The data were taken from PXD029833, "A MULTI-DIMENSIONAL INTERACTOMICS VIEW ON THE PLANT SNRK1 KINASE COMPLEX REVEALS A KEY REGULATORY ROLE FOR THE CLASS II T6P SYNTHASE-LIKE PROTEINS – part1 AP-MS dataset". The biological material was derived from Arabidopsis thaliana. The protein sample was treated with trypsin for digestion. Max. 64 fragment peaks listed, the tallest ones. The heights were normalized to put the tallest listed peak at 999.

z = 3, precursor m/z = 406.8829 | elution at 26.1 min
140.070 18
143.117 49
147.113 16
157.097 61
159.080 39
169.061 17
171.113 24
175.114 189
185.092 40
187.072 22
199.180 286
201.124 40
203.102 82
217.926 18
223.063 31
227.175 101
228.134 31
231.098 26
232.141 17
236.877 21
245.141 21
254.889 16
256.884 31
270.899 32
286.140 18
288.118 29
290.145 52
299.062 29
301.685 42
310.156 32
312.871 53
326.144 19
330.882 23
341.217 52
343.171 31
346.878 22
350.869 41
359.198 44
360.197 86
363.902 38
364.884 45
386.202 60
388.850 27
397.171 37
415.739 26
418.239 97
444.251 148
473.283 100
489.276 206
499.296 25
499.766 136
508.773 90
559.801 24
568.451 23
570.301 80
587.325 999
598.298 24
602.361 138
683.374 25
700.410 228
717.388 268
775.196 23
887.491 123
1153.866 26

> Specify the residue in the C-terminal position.
Arginine, symbol R.

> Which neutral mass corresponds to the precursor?
In daltons, 1217.627, from (m/z − 1.00728) × 3.

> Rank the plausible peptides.
TTEGIDLAKDR, secure, 99%

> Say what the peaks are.
mz,ion
290.145,y2
418.239,y3
489.276,y4
245.141,y4^2
602.361,y5
301.685,y5^2
717.388,y6
359.198,y6^2
415.739,y7^2
887.491,y8
444.251,y8^2
508.773,y9^2
203.102,b2
499.766,y9-18^2
185.092,b2-18
286.140,internal GID
288.118,internal TEG
Likely co-fragmented peptide: IINLQGR, charge 2, m/z 407.25; its peaks: b2 227.175, y2 232.141, b3 341.217, y3 360.197, y4 473.283, y5 587.325, y6 700.410